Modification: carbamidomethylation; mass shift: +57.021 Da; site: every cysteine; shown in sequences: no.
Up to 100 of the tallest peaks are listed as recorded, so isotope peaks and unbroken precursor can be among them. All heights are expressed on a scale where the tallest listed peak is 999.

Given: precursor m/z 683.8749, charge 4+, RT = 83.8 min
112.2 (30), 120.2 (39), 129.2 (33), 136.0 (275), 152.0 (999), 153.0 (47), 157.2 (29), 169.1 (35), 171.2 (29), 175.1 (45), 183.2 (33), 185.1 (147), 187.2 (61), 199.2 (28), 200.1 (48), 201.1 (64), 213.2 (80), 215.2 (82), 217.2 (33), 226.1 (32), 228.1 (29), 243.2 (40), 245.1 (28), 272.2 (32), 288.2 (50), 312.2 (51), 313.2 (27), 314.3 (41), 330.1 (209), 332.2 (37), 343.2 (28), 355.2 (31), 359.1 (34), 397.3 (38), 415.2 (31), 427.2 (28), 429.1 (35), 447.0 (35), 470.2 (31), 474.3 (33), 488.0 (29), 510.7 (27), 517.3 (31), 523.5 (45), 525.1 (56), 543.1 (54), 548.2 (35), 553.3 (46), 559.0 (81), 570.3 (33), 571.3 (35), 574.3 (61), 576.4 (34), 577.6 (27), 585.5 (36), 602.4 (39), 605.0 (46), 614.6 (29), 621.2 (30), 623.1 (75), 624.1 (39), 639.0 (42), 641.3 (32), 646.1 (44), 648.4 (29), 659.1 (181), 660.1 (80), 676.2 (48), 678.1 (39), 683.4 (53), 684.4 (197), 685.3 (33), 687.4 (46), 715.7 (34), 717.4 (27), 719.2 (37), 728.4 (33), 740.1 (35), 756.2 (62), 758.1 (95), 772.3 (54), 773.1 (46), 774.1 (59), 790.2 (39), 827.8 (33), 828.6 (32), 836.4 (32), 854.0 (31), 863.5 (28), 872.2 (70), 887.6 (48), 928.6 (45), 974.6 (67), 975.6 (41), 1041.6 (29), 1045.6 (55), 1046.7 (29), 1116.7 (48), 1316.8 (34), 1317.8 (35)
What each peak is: y(1)+ (175.1), y(4)+ (474.3), y(5)+ (602.4), y(6)+ (717.4), y(8)+ (887.6), y(9)+ (974.6), y(10)+ (1045.6), y(11)+ (1116.7), y(11)++ (559.0), y(13)+ (1316.8), y(13)++ (659.1), b(2)+ (213.2), b(3)+ (314.3), b(4)+ (415.2), b(4)-H2O+ (397.3), b(7)-H2O+ (728.4), a(2)+ (185.1), immonium Y (136.0), y(9)+ isotope (975.6), y(10)+ isotope (1046.7), y(13)+ isotope (1317.8)
Peptide call: IVTTPAYMLAQNIAEAASGIDKLVSR (prob. 0.99)
Modifications: none
Formula: C120H202N32O38S
Calculated monoisotopic mass: 2731.4579 Da
Mass error: +4.6 ppm
Matched intensity: 24%
Cleavages seen: 12 of 25
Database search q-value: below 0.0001
Protein: Glyoxalase ElbB (elbB, P0ABU5)
Residues: 186-211
Taxon: Escherichia coli

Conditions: The sample was taken from Escherichia coli. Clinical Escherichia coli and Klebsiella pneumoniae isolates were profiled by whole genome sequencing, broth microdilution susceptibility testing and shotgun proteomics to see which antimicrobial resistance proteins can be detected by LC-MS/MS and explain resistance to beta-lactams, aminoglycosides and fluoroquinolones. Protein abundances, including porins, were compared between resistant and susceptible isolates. Experimental condition: material: cell pellet; medium: Mueller-Hinton II broth; time: overnight culture. The digest was prepared with trypsin. The fragmentation method was HCD, and the measurements were made on Orbitrap Fusion Lumos. MS2 resolution: low (0.5 m/z tolerance).